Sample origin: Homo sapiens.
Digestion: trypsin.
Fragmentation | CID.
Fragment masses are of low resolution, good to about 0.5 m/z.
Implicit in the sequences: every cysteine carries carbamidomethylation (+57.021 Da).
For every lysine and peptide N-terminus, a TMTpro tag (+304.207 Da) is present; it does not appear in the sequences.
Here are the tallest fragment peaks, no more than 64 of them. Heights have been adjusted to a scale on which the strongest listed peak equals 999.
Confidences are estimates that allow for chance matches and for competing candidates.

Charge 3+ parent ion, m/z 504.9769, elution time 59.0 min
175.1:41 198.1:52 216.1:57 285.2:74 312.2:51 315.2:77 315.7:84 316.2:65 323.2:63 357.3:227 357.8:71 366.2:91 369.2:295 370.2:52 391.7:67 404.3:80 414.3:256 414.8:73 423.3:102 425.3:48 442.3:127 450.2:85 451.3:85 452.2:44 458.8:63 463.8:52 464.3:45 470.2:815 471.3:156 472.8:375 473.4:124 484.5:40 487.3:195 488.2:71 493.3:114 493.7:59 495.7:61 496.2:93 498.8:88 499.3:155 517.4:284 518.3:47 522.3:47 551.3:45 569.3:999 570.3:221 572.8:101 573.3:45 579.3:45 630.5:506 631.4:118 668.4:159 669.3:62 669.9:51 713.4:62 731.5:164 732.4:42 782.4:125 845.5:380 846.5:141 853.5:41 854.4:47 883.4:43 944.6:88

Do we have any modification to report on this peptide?
Nope.

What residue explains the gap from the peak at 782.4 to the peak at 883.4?
They sit 101.0 apart, and that matches threonine (T) (residue mass 101.0).

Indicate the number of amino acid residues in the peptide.
11 residues.

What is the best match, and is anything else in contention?
VLLTNVVTGHR, 99%

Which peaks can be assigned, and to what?
569.3 → y5
470.2 → y4
630.5 → b3
845.5 → b5
472.8 → b6 2+
369.2 → y3
517.4 → b2
414.3 → b5-H2O 2+
570.3 → y5 isotope
731.5 → b4
668.4 → y6
471.3 → y4 isotope
846.5 → b5 isotope
442.3 → y8 2+
782.4 → y7
631.4 → b3 isotope
423.3 → b5 2+
572.8 → b8 2+
366.2 → b4 2+
944.6 → b6
498.8 → y9 2+
404.3 → b1
285.2 → y5 2+
391.7 → y7 2+
669.3 → y6 isotope
713.4 → b4-H2O
463.8 → b6-H2O 2+
370.2 → y3 isotope
312.2 → y2
669.9 → b10 2+
518.3 → b2 isotope
522.3 → b7 2+
551.3 → y5-H2O
883.4 → y8
732.4 → b4 isotope
175.1 → y1